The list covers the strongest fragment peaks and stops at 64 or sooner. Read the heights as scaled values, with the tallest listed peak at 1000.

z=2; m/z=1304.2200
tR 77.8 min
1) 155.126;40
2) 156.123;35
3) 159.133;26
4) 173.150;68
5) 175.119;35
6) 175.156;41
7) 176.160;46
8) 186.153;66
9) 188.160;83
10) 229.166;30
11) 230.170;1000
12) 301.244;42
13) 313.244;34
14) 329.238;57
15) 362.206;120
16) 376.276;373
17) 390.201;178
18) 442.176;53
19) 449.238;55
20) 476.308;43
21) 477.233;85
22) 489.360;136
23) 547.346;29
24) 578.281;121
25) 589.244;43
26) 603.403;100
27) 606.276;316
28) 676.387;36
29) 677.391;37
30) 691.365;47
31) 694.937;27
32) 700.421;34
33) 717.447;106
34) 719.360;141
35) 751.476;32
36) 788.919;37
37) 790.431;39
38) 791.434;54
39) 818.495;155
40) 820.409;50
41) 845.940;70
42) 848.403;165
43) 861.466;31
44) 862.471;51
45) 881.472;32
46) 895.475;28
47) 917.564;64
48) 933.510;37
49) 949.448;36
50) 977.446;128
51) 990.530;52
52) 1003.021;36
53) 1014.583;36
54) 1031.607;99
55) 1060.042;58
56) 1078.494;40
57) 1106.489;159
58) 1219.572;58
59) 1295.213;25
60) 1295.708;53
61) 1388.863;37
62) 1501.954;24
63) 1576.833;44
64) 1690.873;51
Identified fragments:
- intact tag, 230.170
- y1, 376.276
- b3, 606.276
- b1, 390.201
- b5, 848.403
- b7, 1106.489
- y5, 818.495
- b4, 719.360
- y2, 489.360
- b6, 977.446
- a3, 578.281
- a1, 362.206
- y4, 717.447
- y3, 603.403
- y7, 1031.607
- b2, 477.233
- b10 2+, 845.940
- y6, 917.564
- b14 2+, 1060.042
- b8, 1219.572
- a2, 449.238
- precursor-NH3 2+, 1295.708
- b10, 1690.873
- a5, 820.409
- a4, 691.365
- b9, 1576.833
- a7, 1078.494
- b9 2+, 788.919
- y8, 1388.863
- y7-NH3, 1014.583
- a6, 949.448
- b13 2+, 1003.021
- y4-NH3, 700.421
- y9 2+, 751.476
- b11 2+, 895.475
- y8 2+, 694.937
- precursor-H2O 2+, 1295.213
- y9, 1501.954
Proposed peptides: {"(+229.16)-C(+57.02)SELEEELK(+229.16)NVTNNLK(+229.16)": "99%"}
Mods: a TMT 6/10/11-plex tag on the N-terminus, carbamidomethylation on C1, a TMT 6/10/11-plex tag on K9 and a TMT 6/10/11-plex tag on K16; Chemical formula: C103[13C]12H194N25[15N]3O37S; Calculated mass: 2606.4194 Da; Explained intensity: 79%; Cleavages seen: 15 of 15; Protein match: Tropomyosin alpha-3 chain (Tpm3, P21107); Species: Mus musculus; Precursor neutral mass: 2606.425 Da

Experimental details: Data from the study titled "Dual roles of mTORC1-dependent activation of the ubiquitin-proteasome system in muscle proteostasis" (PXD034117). Material from Mus musculus was analysed. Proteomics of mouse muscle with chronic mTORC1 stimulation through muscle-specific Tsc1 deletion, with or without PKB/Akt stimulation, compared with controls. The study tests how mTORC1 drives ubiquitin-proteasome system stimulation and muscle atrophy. The sample: material: skeletal muscle. Proteolysis was carried out with trypsin. Tandem mass spectra were obtained on Q Exactive HF.